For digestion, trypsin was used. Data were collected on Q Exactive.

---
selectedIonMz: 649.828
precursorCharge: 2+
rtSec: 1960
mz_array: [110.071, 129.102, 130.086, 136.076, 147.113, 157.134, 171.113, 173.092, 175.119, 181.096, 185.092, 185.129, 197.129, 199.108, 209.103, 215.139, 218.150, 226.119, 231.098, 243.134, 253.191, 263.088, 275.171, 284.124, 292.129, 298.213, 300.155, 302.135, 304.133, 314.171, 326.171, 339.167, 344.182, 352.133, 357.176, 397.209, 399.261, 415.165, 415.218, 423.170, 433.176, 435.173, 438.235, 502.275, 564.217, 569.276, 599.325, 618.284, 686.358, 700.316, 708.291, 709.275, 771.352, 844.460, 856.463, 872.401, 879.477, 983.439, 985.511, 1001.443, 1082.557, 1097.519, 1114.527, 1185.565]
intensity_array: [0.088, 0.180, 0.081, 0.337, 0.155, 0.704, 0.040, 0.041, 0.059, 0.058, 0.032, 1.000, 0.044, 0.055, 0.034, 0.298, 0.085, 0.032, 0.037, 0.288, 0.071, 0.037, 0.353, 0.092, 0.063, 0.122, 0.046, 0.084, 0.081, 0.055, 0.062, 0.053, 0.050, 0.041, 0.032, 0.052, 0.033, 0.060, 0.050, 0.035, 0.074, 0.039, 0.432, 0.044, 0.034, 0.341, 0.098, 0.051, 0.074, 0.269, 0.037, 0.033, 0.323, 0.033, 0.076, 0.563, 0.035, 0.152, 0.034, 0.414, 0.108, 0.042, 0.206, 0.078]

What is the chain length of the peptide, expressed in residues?
The peptide has 12 residues.

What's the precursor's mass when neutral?
1297.641 Da [(m/z − 1.00728) × 2].

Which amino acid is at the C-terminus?
Lysine [K].

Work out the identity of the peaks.
y(1) +K: 147.11
y(2) +A: 218.15
y(3) +G: 275.17
y(4) +Y: 438.24
y(5) +M: 569.28
y(6) +M: 700.32
y(7) +A: 771.35
y(8) +T: 872.40
y(9) +E: 1001.44
y(10) +L: 1114.53
y(11) +A: 1185.57
b(2) +LA: 185.13
b(3) +L: 298.21
y(1)-H2O: 129.10
y(1)-NH3: 130.09
y(9)-H2O: 983.44
a(2): 157.13
internal TA: 173.09
internal LE-CO: 215.14
internal ET: 231.10
internal LE: 243.13
internal MM: 263.09
internal ETA-H2O: 284.12
internal YGA: 292.13
internal ETA: 302.14
internal TAM: 304.13
internal ALE: 314.17
internal LET-H2O: 326.17
internal LET: 344.18
internal MYG: 352.13
internal ALET: 415.22
internal MYGA: 423.17
internal ETAM: 433.18
internal TAMM: 435.17
Y immonium: 136.08

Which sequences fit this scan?
LALETAMMYGAK
Posterior probability: 99%
Probably co-isolated: LPTTLELGHC[+57.0215]IIHAENDDKPEGLSPNVNR (5+), giving y(1) 175.12, y(4) 502.28, y(5) 599.33, y(6) 686.36, y(8) 856.46, y(9) 985.51, y(10) 1082.56